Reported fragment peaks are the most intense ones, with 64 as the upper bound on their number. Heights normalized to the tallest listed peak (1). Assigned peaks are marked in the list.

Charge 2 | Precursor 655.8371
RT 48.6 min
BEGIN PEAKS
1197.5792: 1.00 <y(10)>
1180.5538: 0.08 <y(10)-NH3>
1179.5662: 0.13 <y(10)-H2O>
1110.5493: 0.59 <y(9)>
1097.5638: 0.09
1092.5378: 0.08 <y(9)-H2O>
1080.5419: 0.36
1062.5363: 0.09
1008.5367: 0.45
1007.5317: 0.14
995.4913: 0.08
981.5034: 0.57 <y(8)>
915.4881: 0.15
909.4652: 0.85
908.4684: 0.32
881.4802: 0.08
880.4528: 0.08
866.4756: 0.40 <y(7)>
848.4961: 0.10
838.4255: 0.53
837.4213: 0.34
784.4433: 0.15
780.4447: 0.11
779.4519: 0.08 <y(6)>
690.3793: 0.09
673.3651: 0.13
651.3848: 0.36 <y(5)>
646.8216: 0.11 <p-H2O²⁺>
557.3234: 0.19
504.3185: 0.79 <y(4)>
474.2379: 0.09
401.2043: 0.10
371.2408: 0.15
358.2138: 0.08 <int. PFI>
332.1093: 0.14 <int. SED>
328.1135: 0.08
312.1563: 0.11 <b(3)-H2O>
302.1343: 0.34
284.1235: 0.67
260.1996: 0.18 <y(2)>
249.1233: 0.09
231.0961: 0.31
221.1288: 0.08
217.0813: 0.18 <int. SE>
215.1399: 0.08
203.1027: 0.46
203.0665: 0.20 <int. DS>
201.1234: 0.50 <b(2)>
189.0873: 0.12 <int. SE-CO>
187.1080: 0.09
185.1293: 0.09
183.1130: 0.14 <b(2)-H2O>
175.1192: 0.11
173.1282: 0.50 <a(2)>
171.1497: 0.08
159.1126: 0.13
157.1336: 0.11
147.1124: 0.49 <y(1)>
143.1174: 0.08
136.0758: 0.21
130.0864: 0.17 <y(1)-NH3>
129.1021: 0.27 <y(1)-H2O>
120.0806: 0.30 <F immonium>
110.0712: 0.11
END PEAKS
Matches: {"ISEDSQFPFIK": "99%"}
Calculated mass: 1309.6554 Da | Error: +3.2 ppm | Explained intensity: 49% | Bonds covered: 9 of 10 | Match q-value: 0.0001 | Residues the ladder does not order: P8-F9

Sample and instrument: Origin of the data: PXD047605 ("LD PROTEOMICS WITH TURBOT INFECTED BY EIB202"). The sample comes from Scophthalmus maximus. Experimental condition: material: liver lipid droplets; time: 48 hours post-injection; treatment: PBS injection (control). Proteins were subjected to digestion with trypsin. The mass spectrometer used was Q Exactive HF, with HCD as the fragmentation method.